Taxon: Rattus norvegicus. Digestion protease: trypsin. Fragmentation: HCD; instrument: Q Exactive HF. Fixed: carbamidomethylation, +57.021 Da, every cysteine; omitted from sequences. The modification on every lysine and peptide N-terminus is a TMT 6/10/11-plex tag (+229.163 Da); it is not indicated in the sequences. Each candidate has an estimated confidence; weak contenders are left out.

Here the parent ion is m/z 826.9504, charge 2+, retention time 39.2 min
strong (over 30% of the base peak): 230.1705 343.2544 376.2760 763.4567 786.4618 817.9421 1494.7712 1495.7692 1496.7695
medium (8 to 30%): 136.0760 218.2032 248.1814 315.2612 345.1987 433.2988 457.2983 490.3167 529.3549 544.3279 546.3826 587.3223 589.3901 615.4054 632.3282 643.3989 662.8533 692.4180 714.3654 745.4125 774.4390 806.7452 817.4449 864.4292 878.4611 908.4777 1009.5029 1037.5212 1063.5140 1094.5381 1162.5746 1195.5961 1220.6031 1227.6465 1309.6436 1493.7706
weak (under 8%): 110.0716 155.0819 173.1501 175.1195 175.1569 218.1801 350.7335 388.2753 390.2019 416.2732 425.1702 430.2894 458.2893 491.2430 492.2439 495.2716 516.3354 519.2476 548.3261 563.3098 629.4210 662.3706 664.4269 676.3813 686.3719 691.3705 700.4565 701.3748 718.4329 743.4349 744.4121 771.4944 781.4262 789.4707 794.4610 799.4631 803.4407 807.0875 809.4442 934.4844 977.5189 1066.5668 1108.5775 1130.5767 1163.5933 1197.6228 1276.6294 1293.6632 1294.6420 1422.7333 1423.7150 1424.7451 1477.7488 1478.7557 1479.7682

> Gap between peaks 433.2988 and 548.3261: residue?
Gap 115.0273: aspartate (D), residue mass 115.0269.

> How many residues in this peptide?
The peptide is 10 residues long.

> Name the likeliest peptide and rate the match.
DIENYIQDGK (confident)

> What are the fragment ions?
cleaved tag = 230.1705; y1 = 376.2760; p-H2O++ = 817.9421; y2 = 433.2988; y8 = 1195.5961; b8 = 1220.6031; Imm-Y = 136.0760; b3 = 587.3223; b5 = 864.4292; b1 = 345.1987; a2 = 430.2894; b2 = 458.2893; y3 = 548.3261; y4 = 676.3813; b4 = 701.3748; b6 = 977.5189; y2-NH3 = 416.2732; y7 = 1066.5668; y5 = 789.4707
Another precursor seems to contribute: INSVMCEVNK/2 at m/z 826.45, with b2 = 457.2983; y2 = 490.3167; b3 = 544.3279; y3 = 589.3901; b4 = 643.3989; y4 = 718.4329; b5 = 774.4390; y5 = 878.4611; y6 = 1009.5029; b7 = 1063.5140; y7 = 1108.5775; b9 = 1276.6294; y9 = 1309.6436